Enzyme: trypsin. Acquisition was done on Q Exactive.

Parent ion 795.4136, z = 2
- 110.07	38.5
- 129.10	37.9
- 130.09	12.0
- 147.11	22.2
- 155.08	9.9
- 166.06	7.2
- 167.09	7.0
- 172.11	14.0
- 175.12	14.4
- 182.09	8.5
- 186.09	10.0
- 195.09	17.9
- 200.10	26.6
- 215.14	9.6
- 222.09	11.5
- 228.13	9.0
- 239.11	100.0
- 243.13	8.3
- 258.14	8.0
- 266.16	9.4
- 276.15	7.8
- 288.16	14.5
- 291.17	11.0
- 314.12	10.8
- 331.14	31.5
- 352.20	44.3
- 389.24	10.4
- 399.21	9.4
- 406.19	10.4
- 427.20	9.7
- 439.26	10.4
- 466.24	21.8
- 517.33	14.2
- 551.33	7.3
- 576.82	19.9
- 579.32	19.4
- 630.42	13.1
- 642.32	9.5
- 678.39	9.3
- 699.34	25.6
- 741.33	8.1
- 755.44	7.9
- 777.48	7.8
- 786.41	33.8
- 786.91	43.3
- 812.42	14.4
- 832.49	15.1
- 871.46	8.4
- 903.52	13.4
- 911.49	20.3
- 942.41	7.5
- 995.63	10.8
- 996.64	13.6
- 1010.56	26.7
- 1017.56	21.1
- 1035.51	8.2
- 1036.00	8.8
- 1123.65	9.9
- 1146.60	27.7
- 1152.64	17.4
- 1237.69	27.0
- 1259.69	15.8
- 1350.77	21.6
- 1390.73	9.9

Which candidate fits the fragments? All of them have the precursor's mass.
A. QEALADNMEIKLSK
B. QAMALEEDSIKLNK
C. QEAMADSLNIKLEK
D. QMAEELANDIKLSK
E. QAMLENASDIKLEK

Option E, QAMLENASDIKLEK.

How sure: 99%
Labelled peaks: 786.91 is precursor-NH3++, 129.10 is y(1)-H2O, 786.41 is precursor-H2O++, 331.14 is b(3), 1146.60 is y(10), 200.10 is b(2), 147.11 is y(1), 1017.56 is y(9), 1259.69 is y(11), 832.49 is y(7), 517.33 is y(4), 172.11 is a(2), 903.52 is y(8), 630.42 is y(5), 130.09 is y(1)-NH3, 314.12 is b(3)-NH3, 389.24 is y(3), 1390.73 is y(12), 427.20 is b(4)-NH3, 182.09 is b(2)-H2O, 741.33 is b(7)-NH3, 258.14 is y(2)-H2O, 276.15 is y(2), 942.41 is b(9)-H2O